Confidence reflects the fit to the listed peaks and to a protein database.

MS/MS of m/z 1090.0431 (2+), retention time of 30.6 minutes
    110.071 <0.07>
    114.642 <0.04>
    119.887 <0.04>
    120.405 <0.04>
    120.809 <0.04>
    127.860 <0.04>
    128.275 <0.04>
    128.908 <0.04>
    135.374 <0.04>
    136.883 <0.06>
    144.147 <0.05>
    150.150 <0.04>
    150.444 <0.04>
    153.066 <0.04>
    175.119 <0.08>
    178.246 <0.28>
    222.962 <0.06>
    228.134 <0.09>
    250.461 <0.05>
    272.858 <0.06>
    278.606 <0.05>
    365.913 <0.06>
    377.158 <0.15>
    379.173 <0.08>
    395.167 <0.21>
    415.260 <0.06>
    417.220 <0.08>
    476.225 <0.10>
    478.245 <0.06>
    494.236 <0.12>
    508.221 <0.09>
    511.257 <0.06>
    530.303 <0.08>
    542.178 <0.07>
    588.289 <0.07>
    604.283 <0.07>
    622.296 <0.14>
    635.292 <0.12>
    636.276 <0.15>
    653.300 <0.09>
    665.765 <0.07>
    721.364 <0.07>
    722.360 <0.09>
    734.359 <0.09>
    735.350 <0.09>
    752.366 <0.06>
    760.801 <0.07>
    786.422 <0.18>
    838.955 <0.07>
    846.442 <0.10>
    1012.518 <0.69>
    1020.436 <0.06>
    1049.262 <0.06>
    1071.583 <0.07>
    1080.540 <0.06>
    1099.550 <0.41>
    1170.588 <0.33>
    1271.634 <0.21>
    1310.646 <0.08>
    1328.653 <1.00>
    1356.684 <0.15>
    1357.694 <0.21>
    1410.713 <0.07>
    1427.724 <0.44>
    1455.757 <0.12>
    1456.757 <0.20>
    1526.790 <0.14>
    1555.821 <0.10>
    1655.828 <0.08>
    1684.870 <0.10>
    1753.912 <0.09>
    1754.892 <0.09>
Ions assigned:
| m/z | ion |
|---|---|
| 175.119 | y1 +R |
| 417.220 | y3 +NQ |
| 530.303 | y4 +L |
| 786.422 | y8 |
| 1012.518 | y10 +PE |
| 1099.550 | y11 +S |
| 1170.588 | y12 +A |
| 1271.634 | y13 +T |
| 1328.653 | y14 +G |
| 1427.724 | y15 +V |
| 1526.790 | y16 +V |
| 1753.912 | y18 +VQ |
| 653.300 | b6 |
| 752.366 | b7 +V |
| 1080.540 | b11 |
| 1310.646 | y14-H2O |
| 635.292 | b6-H2O |
| 636.276 | b6-NH3 |
| 734.359 | b7-H2O |
| 228.134 | int(VQ) |
| 110.071 | Imm-H |
Rank 1: SGSH[Carbamidomethyl]VQVVGTASPEGGAALNQR - about even; or [Carbamidomethyl]-SGSHVQVVGTASPEGGAALNQR - less likely
Measured neutral mass: 2178.072 Da

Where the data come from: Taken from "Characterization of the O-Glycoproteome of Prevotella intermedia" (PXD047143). Sample from Prevotella intermedia ATCC 25611 = DSM 20706. Experimental condition: strain: ATCC 25611. Peptides were generated by digestion with trypsin. The instrument used was Orbitrap Fusion Lumos.